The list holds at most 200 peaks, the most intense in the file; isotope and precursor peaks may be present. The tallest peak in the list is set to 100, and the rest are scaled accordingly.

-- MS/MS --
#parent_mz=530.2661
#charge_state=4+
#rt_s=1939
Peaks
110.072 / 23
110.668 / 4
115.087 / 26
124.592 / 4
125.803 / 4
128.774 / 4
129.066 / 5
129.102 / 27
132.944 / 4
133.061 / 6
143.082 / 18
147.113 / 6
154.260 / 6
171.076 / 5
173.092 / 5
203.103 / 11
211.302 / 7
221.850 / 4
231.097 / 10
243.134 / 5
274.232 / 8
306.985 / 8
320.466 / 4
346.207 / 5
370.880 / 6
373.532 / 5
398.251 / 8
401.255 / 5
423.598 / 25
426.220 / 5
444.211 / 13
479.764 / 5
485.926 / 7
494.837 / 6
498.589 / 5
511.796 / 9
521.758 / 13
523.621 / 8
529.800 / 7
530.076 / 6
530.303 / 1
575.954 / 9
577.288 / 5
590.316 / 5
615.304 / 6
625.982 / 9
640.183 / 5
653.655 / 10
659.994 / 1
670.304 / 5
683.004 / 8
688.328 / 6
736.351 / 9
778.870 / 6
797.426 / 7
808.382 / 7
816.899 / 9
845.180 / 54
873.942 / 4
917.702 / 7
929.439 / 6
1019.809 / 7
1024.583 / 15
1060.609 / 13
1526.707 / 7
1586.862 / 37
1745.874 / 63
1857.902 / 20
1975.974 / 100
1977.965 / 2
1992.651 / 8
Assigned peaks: 133.061 y1; 688.328 y11^2; 816.899 y13^2; 1745.874 y14; 1975.974 y16; 683.004 y17^3; 143.082 b2; 615.304 b6; 577.288 b15^3; 1857.902 b16; 808.382 y13-17^2; 929.439 y15-17^2; 115.087 a2
Candidate sequences:
1) AATELEKEESRREAEKQN (99%)
Formula: C85H144N28O35
Error: +0.2 ppm
Explained intensity: 35%
Backbone bonds with an ion: 9 of 17
Protein's organism: Homo sapiens
Order not fixed by the main ion series: T3-E4, E8-E15

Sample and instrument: Biological source: Homo sapiens. The sample: material: wound fluid; method: Q Exactive HF-X, label free, data-dependent acquisition. Digestion enzyme: none used.